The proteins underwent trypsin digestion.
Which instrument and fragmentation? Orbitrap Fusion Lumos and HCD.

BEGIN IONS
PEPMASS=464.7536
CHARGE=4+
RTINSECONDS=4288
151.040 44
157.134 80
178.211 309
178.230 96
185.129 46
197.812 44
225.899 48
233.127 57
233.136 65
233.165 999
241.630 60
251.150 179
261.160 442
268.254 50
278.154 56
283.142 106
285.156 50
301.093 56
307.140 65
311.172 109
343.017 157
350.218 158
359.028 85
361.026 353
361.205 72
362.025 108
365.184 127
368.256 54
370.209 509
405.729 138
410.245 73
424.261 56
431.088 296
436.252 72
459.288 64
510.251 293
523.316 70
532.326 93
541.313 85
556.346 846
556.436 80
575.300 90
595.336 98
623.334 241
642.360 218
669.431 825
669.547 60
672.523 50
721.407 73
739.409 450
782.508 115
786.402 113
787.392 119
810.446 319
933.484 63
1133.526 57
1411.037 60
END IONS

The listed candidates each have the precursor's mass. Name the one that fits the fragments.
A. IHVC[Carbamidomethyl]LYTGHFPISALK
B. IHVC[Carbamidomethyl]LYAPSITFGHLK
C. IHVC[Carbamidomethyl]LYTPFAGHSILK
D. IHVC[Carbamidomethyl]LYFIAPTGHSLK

Choice D (IHVC[Carbamidomethyl]LYFIAPTGHSLK). How many b and y ions does each candidate match? 5 for A, 5 for B, 5 for C and 11 for D.

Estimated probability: 0.99
Peaks accounted for: 541.313 y5, 642.360 y6, 739.409 y7, 370.209 y7++, 810.446 y8, 405.729 y8++, 251.150 b2, 350.218 b3, 510.251 b4, 623.334 b5, 786.402 b6, 721.407 y7-H2O, 361.205 y7-H2O++, 233.136 b2-H2O, 595.336 a5